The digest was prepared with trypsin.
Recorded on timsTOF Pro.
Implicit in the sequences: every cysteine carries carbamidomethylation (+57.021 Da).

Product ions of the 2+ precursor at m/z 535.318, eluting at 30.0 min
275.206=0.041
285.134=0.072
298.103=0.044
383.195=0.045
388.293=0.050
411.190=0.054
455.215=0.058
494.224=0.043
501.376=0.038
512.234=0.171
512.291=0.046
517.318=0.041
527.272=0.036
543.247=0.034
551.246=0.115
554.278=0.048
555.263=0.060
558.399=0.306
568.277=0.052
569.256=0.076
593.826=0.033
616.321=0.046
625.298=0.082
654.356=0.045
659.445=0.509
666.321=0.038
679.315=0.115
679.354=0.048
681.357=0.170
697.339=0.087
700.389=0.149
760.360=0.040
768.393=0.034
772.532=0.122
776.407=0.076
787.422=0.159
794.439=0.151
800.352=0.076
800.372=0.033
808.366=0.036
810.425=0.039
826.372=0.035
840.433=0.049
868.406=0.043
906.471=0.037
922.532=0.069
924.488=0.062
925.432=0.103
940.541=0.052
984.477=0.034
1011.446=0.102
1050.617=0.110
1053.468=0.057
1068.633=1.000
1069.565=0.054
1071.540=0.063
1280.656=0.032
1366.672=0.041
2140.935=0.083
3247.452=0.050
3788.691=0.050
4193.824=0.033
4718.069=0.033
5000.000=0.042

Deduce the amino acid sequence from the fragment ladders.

For the precursor at m/z 535.318 in charge state 2+, the neutral mass is 1068.621 Da.

y-ion series, C-terminus onward, starting at 19.018 (water plus a proton):
y2 275.206: +256.188 = perhaps K + K
y3 388.293: +113.087 = L/I
y4 501.376: +113.083 = L/I
y5 558.399: +57.023 = G
y6 659.445: +101.046 = T
y7 772.532: +113.087 = L/I
From the last y ion up to MH+: 297.10 = a gap (could be C(+57.02) + H, in either order)

b ions, from the N-terminus, starting at a proton (1.007):
b ion 298.103: +297.096 = a gap (could be C(+57.02) + H, in either order)
b ion 411.190: +113.087 = L/I
b ion 512.234: +101.044 = T
b ion 569.256: +57.022 = G

Sequence with mass gaps: [gap 297.096]LTGLL[gap 256.188]. L = Leu or Ile.

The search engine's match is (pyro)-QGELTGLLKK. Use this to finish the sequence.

Gap 297.096 -> (pyro)-QGE (297.096)
Gap 256.188 -> KK (256.190)
Whole peptide: calculated 1068.618 Da, measured 1068.621.

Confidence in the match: 0.99
Assigned peaks: 275.206 y2; 298.103 b3; 383.195 a4; 388.293 y3; 411.190 b4; 494.224 b5-H2O; 501.376 y4; 512.234 b5; 551.246 b6-H2O; 558.399 y5; 569.256 b6; 659.445 y6; 772.532 y7